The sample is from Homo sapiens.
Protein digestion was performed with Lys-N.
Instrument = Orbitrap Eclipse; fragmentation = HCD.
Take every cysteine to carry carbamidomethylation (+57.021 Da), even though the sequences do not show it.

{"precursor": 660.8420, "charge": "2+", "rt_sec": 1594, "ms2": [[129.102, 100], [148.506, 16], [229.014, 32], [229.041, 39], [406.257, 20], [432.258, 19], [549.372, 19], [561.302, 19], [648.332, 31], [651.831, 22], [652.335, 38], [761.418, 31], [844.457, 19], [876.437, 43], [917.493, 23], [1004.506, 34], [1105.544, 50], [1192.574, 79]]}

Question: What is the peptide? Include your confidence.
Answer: KSTQDLSEGISR (secure)

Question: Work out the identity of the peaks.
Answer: y4 = 432.26, y5 = 561.30, y6 = 648.33, parent-H2O²⁺ = 651.83, parent-NH3²⁺ = 652.34, y7 = 761.42, y8 = 876.44, y9 = 1004.51, y10 = 1105.54, y11 = 1192.57

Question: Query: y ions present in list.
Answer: y4, y5, y6, y7, y8, y9, y10 and y11.

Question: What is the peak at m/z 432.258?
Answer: m/z 432.258 is identified as y4, representing the last 4 residues (GISR), charge 1+.

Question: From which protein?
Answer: A-kinase anchor protein 5 (AKAP5, P24588), residues 177 to 188.

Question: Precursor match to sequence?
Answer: By calculation the m/z is 660.8413, which means an error of +1.0 ppm.